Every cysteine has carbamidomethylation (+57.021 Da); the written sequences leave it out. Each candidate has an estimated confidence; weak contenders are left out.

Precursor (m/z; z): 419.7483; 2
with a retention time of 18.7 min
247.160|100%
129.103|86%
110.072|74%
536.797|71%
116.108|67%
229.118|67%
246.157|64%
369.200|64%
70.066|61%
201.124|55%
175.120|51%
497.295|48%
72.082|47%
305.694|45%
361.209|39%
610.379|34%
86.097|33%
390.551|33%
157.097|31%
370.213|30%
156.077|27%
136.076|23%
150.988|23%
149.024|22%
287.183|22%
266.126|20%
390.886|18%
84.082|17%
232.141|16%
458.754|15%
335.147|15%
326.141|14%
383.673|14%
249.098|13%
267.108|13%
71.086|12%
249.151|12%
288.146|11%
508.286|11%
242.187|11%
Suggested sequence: VELKHGR (0.50); or VEIKHGR (0.50)
The I/L forms fit the peaks equally well.
Peak labels, taking the likeliest candidate: 72.082 (immonium V) | 84.082 (immonium K-NH3) | 86.097 (immonium L/I) | 110.072 (immonium H) | 175.120 (y1) | 201.124 (a2) | 229.118 (b2) | 232.141 (y2) | 242.187 (LK internal) | 249.151 (y4(2+)) | 305.694 (y5(2+)) | 361.209 (y6-H2O(2+)) | 369.200 (y3) | 370.213 (y6(2+)) | 497.295 (y4) | 508.286 (ELKH internal) | 610.379 (y5)

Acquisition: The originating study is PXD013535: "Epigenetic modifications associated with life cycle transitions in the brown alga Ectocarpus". Sample species: Ectocarpus siliculosus. Sample details: strain: Ec32; material: histones from isolated nuclei; extract: acid-extracted histones, SDS-PAGE gel band, protease digest. Enzyme: trypsin. Instrument: Q Exactive HF-X; fragmentation: HCD.